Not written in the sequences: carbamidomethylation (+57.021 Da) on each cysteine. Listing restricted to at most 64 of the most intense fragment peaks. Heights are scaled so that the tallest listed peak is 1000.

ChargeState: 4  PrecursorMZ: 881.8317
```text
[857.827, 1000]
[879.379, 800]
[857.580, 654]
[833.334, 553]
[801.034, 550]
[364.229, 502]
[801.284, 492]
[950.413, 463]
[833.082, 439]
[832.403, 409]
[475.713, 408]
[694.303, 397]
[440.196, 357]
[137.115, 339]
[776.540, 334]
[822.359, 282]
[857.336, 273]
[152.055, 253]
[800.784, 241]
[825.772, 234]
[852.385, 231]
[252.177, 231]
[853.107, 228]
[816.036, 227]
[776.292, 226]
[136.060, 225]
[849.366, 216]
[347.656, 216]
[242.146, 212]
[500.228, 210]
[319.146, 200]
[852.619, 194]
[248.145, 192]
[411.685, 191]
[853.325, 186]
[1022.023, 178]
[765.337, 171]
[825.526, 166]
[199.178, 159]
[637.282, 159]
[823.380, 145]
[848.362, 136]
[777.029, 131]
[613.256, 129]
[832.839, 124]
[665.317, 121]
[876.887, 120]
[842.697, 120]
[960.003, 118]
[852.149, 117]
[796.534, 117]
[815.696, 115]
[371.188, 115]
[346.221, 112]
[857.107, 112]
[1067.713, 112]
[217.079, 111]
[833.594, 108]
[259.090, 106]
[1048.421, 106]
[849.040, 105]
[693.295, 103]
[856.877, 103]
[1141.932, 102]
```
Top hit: unknown

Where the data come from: Biological source: Homo sapiens. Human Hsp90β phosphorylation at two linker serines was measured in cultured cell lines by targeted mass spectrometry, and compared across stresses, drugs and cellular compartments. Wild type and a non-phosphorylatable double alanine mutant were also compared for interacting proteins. Spectra were acquired on Orbitrap Fusion.